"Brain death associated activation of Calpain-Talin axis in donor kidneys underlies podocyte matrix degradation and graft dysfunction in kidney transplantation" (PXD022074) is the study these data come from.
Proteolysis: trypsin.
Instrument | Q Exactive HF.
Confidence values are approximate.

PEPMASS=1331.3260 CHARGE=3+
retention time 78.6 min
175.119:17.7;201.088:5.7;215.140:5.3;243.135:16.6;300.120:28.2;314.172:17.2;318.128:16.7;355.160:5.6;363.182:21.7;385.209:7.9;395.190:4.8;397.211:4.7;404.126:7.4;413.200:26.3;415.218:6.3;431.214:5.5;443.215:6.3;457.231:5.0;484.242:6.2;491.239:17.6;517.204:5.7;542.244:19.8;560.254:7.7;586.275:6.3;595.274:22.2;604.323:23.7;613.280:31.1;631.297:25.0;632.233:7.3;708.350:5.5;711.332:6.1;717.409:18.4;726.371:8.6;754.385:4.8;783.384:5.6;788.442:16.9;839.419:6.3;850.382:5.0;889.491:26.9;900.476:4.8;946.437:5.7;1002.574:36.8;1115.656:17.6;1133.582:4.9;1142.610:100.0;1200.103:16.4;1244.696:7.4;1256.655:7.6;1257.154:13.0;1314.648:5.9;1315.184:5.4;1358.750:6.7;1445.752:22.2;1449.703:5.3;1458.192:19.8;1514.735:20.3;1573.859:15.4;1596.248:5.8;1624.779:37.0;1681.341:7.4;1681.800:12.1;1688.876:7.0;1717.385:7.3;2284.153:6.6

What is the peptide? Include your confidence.
ESTLEAIGYIC[+57.0215]QDIDPEQLQDKSNEILTAIIQGMR - 99%

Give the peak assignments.
175.119 → y_1
363.182 → y_3
491.239 → y_4
604.323 → y_5
717.409 → y_6
788.442 → y_7
889.491 → y_8
1002.574 → y_9
1115.656 → y_10
1244.696 → y_11
1358.750 → y_12
1445.752 → y_13
1573.859 → y_14
1688.876 → y_15
2284.153 → y_20
1142.610 → y_20 2+
1200.103 → y_21 2+
1256.655 → y_22 2+
1458.192 → y_25 2+
1514.735 → y_26 2+
1624.779 → y_28 2+
1681.341 → y_29 2+
318.128 → b_3
431.214 → b_4
560.254 → b_5
631.297 → b_6
900.476 → y_16-NH3 2+
1133.582 → y_20-H2O 2+
1449.703 → y_25-NH3 2+
300.120 → b_3-H2O
413.200 → b_4-H2O
542.244 → b_5-H2O
613.280 → b_6-H2O
726.371 → b_7-H2O
783.384 → b_8-H2O
946.437 → b_9-H2O
201.088 → int EA
215.140 → int TL
243.135 → int LE
314.172 → int LEA
355.160 → int PEQ
415.218 → int TLEA
517.204 → int IC[+57.0215]QD
711.332 → int PEQLQD
1257.154 → y_22 2+ 13C

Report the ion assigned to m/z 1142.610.
Peak m/z 1142.610 -> y_20 2+: the last 20 residues (PEQLQDKSNEILTAIIQGMR), charge 2+.

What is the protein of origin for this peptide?
Importin subunit beta-1 (KPNB1, Q14974), residues 148 to 182.